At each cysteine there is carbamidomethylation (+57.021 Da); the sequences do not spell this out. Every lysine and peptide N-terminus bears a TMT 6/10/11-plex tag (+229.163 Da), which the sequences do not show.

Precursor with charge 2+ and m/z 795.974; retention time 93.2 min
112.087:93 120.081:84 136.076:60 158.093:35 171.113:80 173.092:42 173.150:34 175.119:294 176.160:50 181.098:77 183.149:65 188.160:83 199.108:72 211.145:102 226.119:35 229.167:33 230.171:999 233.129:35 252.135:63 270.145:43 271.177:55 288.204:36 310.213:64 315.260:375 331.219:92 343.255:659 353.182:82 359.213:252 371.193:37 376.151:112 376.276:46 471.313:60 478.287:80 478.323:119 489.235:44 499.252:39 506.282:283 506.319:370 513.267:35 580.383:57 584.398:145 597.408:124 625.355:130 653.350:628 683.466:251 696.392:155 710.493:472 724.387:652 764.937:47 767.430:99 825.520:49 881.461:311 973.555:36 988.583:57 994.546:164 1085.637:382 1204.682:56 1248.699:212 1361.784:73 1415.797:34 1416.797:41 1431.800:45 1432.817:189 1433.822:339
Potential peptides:
1. LYPYDLPLVLR - 99%
Explained intensity: 52%
Bonds covered: 9 of 10
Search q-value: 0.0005
Observed mass: 1589.933 Da
Labelled peaks: 175.119 -> y_1; 288.204 -> y_2; 597.408 -> y_5; 710.493 -> y_6; 825.520 -> y_7; 988.583 -> y_8; 1085.637 -> y_9; 1248.699 -> y_10; 343.255 -> b_1; 506.319 -> b_2; 881.461 -> b_5; 994.546 -> b_6; 1204.682 -> b_8; 158.093 -> y_1-NH3; 271.177 -> y_2-NH3; 580.383 -> y_5-NH3; 315.260 -> a_1; 478.323 -> a_2; 310.213 -> PLV internal; 376.151 -> PYD internal; 489.235 -> PYDL internal; 112.087 -> immonium R-NH3; 136.076 -> immonium Y; 230.171 -> whole tag

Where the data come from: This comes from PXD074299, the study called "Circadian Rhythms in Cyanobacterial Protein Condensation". Sample source (organism): Synechococcus elongatus PCC 7942 = FACHB-805. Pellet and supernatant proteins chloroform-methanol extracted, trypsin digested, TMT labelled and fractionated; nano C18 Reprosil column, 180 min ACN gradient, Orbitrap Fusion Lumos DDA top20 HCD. Enzyme used for proteolysis: trypsin. MS instrument: Orbitrap Fusion Lumos | fragmentation: HCD.